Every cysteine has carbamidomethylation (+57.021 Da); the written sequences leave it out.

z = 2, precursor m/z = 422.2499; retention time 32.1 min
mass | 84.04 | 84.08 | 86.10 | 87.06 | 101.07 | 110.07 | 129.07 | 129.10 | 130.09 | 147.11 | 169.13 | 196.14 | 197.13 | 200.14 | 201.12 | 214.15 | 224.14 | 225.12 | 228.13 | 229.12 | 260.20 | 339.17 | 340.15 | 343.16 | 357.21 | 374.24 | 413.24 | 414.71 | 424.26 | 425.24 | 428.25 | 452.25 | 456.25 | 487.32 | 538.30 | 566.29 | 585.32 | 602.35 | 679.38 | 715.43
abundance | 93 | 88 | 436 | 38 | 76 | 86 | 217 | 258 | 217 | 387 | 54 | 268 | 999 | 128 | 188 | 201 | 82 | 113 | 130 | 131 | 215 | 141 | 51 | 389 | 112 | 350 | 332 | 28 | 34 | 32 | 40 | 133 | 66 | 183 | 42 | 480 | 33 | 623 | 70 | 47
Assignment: QIDINIK [almost certain, 99%]
Formula: C37H66N10O12
Calculated mass: 842.4862 Da
Mass error: -1.1 ppm
Bond coverage: 6 of 6
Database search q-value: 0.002
Residues whose order the peaks leave open: none
Peak identities: 84.04 -> Q-17 immonium, 84.08 -> K-17 immonium, 86.10 -> L/I immonium, 87.06 -> N immonium, 101.07 -> a1, 129.10 -> y1-18, 130.09 -> y1-17, 147.11 -> y1, 200.14 -> int(IN-28), 201.12 -> int(ID-28), 214.15 -> a2, 224.14 -> b2-18, 225.12 -> b2-17, 228.13 -> int(IN), 229.12 -> int(ID), 260.20 -> y2, 339.17 -> b3-18, 340.15 -> b3-17, 343.16 -> int(DIN), 357.21 -> y3-17, 374.24 -> y3, 413.24 -> prec-18^2, 452.25 -> b4-18, 456.25 -> int(IDIN), 487.32 -> y4, 566.29 -> b5-18, 585.32 -> y5-17, 602.35 -> y5, 679.38 -> b6-18, 715.43 -> y6

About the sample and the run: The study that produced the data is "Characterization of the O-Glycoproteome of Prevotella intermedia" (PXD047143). The sample is from Prevotella intermedia ATCC 25611 = DSM 20706. Experimental condition: strain: ATCC 25611. The digesting enzyme was trypsin. Instrument | Orbitrap Fusion Lumos.